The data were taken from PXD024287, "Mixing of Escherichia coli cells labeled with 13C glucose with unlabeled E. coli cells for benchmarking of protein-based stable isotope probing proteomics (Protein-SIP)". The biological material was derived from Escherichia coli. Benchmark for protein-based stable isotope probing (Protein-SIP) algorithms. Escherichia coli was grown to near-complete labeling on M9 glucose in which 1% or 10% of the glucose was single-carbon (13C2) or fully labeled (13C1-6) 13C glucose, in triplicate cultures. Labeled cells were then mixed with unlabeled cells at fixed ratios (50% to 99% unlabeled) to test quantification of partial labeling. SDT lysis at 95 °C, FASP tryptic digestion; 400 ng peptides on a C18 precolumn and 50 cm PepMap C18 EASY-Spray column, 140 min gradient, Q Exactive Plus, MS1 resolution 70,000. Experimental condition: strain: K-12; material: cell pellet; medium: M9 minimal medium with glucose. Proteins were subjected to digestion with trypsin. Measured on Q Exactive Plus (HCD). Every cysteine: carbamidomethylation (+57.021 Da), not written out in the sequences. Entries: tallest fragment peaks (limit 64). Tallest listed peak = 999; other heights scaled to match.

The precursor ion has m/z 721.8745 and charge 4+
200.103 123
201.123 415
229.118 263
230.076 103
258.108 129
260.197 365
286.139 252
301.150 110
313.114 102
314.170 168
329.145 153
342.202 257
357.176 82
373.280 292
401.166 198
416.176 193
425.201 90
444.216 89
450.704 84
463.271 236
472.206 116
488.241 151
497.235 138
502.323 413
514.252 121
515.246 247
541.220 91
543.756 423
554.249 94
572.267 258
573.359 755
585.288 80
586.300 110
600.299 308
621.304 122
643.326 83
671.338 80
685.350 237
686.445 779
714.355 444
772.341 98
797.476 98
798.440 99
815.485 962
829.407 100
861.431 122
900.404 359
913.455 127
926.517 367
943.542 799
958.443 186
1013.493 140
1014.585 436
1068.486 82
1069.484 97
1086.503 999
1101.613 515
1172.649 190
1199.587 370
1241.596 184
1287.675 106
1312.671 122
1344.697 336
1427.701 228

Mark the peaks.
260.197 is y2 +LK; 373.280 is y3 +I; 502.323 is y4 +E; 573.359 is y5 +A; 686.445 is y6 +L; 815.485 is y7 +E; 943.542 is y8 +Q; 1014.585 is y9 +A; 1101.613 is y10 +S; 1172.649 is y11 +A; 1287.675 is y12 +D; 1344.697 is y13 +G; 301.150 is b3 +SVN; 416.176 is b4 +D; 515.246 is b5 +V; 829.407 is b8 +KAD; 958.443 is b9 +E; 1086.503 is b10 +Q; 543.756 is b10 2+; 1199.587 is b11 +I; 600.299 is b11 2+; 1312.671 is b12 +L; 1427.701 is b13 +D; 714.355 is b13 2+; 797.476 is y7-H2O; 926.517 is y8-NH3; 463.271 is y8-H2O 2+; 497.235 is b5-H2O; 1068.486 is b10-H2O; 1069.484 is b10-NH3; 200.103 is AQ internal; 201.123 is LD-CO internal; 229.118 is LD internal; 230.076 is ND internal; 258.108 is EQ internal; 286.139 is DIG internal; 314.170 is ELA internal; 329.145 is VND internal; 342.202 is ILD internal; 357.176 is IGDA internal; 401.166 is DIGD internal

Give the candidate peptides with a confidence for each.
SVNDVKADEQILDIGDASAQELAEILK - near certain